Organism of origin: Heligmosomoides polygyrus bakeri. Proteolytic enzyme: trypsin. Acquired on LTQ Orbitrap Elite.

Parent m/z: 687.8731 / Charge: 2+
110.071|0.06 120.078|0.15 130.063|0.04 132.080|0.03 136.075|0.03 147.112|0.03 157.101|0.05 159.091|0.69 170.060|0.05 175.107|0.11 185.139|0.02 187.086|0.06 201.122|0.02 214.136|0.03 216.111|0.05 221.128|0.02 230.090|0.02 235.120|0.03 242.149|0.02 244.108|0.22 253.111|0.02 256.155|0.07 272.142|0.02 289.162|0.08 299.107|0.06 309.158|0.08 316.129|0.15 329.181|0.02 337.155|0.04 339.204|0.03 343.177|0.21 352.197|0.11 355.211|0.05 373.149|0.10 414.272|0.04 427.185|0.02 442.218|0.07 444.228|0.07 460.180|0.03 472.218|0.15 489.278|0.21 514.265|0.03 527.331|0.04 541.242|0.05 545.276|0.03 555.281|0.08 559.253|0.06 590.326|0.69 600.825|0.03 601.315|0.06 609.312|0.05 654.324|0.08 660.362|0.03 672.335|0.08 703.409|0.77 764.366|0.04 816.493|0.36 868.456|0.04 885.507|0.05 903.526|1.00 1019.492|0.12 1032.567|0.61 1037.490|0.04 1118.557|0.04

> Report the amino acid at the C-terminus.
Arginine, symbol R.

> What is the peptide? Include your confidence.
VGWESLITSINR
Confidence: near certain, 99%

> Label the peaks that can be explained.
159.091 (immonium W), 201.122 (internal SL), 244.108 (internal GW), 289.162 (y2), 316.129 (internal WE), 343.177 (b3), 373.149 (internal GWE), 444.228 (a4), 460.180 (internal GWES), 472.218 (b4), 489.278 (y4), 541.242 (b5-H2O), 559.253 (b5), 590.326 (y5), 600.825 (y10-H2O++), 601.315 (y10-NH3++), 654.324 (b6-H2O), 672.335 (b6), 703.409 (y6), 816.493 (y7), 868.456 (b8-H2O), 885.507 (y8-H2O), 903.526 (y8), 1032.567 (y9)

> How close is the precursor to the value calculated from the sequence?
We calculate m/z 687.8724, so the error is +1.0 ppm.

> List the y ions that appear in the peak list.
y2, y4, y5, y6, y7, y8 and y9.

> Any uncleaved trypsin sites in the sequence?
No site was missed.

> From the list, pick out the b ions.
b3, b4, b5 and b6.